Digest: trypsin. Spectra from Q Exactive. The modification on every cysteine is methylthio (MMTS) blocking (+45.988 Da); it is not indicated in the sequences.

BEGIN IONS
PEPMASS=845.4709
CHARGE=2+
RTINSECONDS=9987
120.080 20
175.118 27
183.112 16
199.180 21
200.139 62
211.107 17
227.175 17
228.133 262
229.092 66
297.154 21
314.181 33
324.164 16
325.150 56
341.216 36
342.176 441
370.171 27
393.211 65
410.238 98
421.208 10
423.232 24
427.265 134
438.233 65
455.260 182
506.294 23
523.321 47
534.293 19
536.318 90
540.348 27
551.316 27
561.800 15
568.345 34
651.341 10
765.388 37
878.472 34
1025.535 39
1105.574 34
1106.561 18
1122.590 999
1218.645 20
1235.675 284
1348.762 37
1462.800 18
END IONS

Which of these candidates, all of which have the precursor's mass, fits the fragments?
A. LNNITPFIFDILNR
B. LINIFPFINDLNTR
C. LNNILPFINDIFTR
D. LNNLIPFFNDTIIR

C fits best.

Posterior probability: 99%
Annotated peaks:
| m/z | ion |
|---|---|
| 1122.59 | y9 |
| 342.18 | b3 |
| 1235.68 | y10 |
| 228.13 | b2 |
| 455.26 | b4 |
| 427.27 | a4 |
| 536.32 | y4 |
| 229.09 | internal NN |
| 438.23 | b4-NH3 |
| 200.14 | a2 |
| 325.15 | b3-NH3 |
| 1025.54 | y8 |
| 1348.76 | y11 |
| 765.39 | y6 |
| 341.22 | internal NIL |
| 878.47 | y7 |
| 568.35 | b5 |
| 1105.57 | y9-NH3 |
| 314.18 | a3 |
| 540.35 | a5 |
| 175.12 | y1 |
| 551.32 | b5-NH3 |
| 423.23 | y3 |
| 199.18 | internal IL-CO |
| 120.08 | Imm-F |
| 1218.65 | y10-NH3 |
| 1462.80 | y12 |
| 227.18 | internal IL |
| 211.11 | b2-NH3 |
| 324.16 | b3-H2O |
| 561.80 | y9++ |
| 651.34 | y5 |